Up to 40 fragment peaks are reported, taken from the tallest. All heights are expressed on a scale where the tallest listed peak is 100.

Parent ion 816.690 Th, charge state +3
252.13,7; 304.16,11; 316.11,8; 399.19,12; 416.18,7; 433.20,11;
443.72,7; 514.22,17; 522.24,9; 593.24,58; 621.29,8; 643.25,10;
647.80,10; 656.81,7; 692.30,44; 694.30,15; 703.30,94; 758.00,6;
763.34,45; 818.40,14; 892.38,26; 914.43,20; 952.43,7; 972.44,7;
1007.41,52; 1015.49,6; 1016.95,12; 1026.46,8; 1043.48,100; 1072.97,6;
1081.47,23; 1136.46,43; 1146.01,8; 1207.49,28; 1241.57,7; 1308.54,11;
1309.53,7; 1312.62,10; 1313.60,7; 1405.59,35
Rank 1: ASQEENRVEPTAEDEAVC(cam)EER
Posterior probability: 99%
Not ruled out: none close
Monoisotopic mass: 2447.0507 Da; From protein: Lipoprotein (MXAN_1050, Q1DDG2); Precursor neutral mass: 2447.048 Da; Residues whose order the peaks leave open: A1-Q3, N6-V8, E20-R21
Interpreted peaks: y2 (304.16), internal AED (316.11), internal EPTA (399.19), b4 (416.18), y3 (433.20), internal PTAED (514.22), b9^2 (522.24), y4 (593.24), b11^2 (621.29), internal PTAEDE (643.25), b12-18^2 (647.80), b12^2 (656.81), y5 (692.30), y12-18^2 (694.30), y12^2 (703.30), y6 (763.34), y7 (892.38), b8 (914.43), y16^2 (952.43), y8 (1007.41), y17^2 (1016.95), b9-17 (1026.46), b9 (1043.48), y18^2 (1081.47), y9 (1136.46), y10 (1207.49), b11 (1241.57), y11 (1308.54), b12 (1312.62), y12 (1405.59)

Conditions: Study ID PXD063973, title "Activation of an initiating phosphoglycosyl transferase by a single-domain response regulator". Material from Myxococcus xanthus DK 1622 was analysed. Sample details: strain: DK1622 background; material: cells. Protein digestion was performed with trypsin. The measurements used Orbitrap Exploris 480 as the mass spectrometer and HCD for fragmentation.